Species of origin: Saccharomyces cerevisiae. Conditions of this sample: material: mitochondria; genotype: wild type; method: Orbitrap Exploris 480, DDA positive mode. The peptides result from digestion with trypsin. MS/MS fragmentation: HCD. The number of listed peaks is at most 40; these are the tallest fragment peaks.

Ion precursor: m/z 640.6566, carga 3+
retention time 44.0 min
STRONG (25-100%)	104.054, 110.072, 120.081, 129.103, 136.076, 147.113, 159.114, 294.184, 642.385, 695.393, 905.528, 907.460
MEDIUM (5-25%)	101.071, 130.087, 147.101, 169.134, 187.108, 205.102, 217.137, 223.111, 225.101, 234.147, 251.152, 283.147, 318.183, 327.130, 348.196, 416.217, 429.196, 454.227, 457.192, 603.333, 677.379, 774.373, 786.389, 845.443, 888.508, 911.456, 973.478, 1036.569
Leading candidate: VSYFYSHMPLPNHLSK
Certainty: strong, 90%
Mass error: +4.2 ppm | Share of listed intensity explained: 66% | Bonds covered: 6 of 15 | Protein: Carnitine O-acetyltransferase, mitochondrial (CAT2, P32796) | Taxon: Saccharomyces cerevisiae | Precursor neutral mass: 1918.948 Da | Termini: one end was not made by the enzyme | Order not shown by the fragments: V1-S2, Y3-H7, P9-L10, P11-L14
Peak annotations: imm M = 104.054 | imm H = 110.072 | imm F = 120.081 | y(1)-H2O = 129.103 | y(1)-NH3 = 130.087 | imm Y = 136.076 | y(1) = 147.113 | a(2) = 159.114 | b(2) = 187.108 | internal SH = 225.101 | y(2) = 234.147 | internal HL = 251.152 | y(6)^2+ = 348.196 | y(6)-H2O = 677.379 | y(6) = 695.393 | y(8)-NH3 = 888.508 | y(8) = 905.528 | y(9) = 1036.569